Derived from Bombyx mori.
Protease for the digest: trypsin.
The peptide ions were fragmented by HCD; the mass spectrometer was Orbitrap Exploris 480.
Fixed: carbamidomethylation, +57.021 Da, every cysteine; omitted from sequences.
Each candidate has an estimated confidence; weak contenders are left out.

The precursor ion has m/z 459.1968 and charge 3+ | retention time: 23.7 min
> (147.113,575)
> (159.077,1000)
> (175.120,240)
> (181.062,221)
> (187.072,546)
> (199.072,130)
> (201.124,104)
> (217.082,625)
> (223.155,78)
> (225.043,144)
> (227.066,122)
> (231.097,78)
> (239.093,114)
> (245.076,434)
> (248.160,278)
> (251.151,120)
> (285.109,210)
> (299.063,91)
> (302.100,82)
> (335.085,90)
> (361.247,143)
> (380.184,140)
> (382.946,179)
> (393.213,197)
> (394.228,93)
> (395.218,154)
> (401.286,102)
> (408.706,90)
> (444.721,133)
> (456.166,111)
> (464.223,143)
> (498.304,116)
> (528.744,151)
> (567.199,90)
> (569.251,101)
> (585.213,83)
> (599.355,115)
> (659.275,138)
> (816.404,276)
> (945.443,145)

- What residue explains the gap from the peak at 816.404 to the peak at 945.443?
  Gap of 129.039 observed, consistent with residue mass 129.043 for glutamate (E).

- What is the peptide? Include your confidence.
  GEDEEGCTHITK - confident

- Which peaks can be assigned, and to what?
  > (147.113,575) [y1]
> (159.077,1000) [a2]
> (175.120,240) [unknown]
> (181.062,221) [unknown]
> (187.072,546) [b2]
> (199.072,130) [unknown]
> (201.124,104) [unknown]
> (217.082,625) [internal-ED-CO]
> (223.155,78) [internal-HI-CO]
> (225.043,144) [unknown]
> (227.066,122) [internal-ED-H2O]
> (231.097,78) [unknown]
> (239.093,114) [unknown]
> (245.076,434) [internal-ED]
> (248.160,278) [y2]
> (251.151,120) [internal-HI]
> (285.109,210) [unknown]
> (299.063,91) [unknown]
> (302.100,82) [b3]
> (335.085,90) [unknown]
> (361.247,143) [y3]
> (380.184,140) [unknown]
> (382.946,179) [unknown]
> (393.213,197) [unknown]
> (394.228,93) [unknown]
> (395.218,154) [unknown]
> (401.286,102) [unknown]
> (408.706,90) [y7++]
> (444.721,133) [unknown]
> (456.166,111) [internal-GCTH]
> (464.223,143) [y8-H2O++]
> (498.304,116) [y4]
> (528.744,151) [y9-H2O++]
> (567.199,90) [unknown]
> (569.251,101) [unknown]
> (585.213,83) [unknown]
> (599.355,115) [y5]
> (659.275,138) [unknown]
> (816.404,276) [y7]
> (945.443,145) [y8]